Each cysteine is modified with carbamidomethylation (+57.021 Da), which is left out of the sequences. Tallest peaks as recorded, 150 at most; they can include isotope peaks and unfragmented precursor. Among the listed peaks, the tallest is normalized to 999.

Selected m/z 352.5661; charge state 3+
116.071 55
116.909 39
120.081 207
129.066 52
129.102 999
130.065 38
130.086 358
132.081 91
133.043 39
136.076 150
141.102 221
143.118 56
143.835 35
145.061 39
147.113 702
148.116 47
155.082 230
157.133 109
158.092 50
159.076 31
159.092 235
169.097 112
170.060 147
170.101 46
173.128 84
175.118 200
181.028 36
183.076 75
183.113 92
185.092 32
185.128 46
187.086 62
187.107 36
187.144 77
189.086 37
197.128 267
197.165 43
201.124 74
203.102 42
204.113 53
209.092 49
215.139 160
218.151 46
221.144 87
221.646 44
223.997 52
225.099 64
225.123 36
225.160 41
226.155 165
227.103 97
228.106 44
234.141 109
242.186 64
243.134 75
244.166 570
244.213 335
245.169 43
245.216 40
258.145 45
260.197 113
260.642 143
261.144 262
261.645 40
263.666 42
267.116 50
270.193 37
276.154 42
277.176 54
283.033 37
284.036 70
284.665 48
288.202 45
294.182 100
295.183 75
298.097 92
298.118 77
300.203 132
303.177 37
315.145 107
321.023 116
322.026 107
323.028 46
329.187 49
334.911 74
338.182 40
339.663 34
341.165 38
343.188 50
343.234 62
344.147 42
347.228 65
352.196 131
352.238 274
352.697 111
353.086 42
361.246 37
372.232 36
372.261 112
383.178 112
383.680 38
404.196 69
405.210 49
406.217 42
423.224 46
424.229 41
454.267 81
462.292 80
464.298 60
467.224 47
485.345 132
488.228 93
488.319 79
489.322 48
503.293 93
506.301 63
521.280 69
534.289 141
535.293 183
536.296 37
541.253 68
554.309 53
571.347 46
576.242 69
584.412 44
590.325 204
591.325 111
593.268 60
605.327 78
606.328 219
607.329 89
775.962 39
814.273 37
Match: KLETVLKPK [confident, 99%]
Elemental formula: C49H90N12O13; Calculated mass: 1054.6750 Da; Precursor error: +1.4 ppm; Share of listed intensity explained: 27%; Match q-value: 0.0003; From protein: WD domain containing protein (EHI_168370, C4M4P7); Taxon: Entamoeba histolytica; Observed mass: 1054.676 Da; Stretches of unproven order: none
Peak assignments: 147.113 -> y1, 244.166 -> y2, 372.261 -> y3, 485.345 -> y4, 584.412 -> y5, 343.234 -> y6²⁺, 464.298 -> y8²⁺, 242.186 -> b2, 571.347 -> b5, 129.102 -> y1-H2O, 130.086 -> y1-NH3, 226.155 -> y2-H2O, 225.160 -> b2-NH3, 454.267 -> b4-H2O, 148.116 -> y1 13C, 245.169 -> y2 13C

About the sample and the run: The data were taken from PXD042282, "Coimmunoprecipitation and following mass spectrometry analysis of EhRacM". Source organism: Entamoeba histolytica HM-1:IMSS. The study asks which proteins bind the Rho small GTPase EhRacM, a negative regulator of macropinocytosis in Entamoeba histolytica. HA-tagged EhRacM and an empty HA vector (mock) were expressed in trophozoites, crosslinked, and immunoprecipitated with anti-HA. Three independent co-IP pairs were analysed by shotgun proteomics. Sample conditions: strain: HM-1:IMSS; material: trophozoites; genotype: HA-EhRacM overexpression; treatment: DSP crosslinking; medium: BIS medium; extract: anti-HA co-immunoprecipitation eluate. The proteins were cleaved with trypsin. Instrument | Orbitrap Fusion Lumos.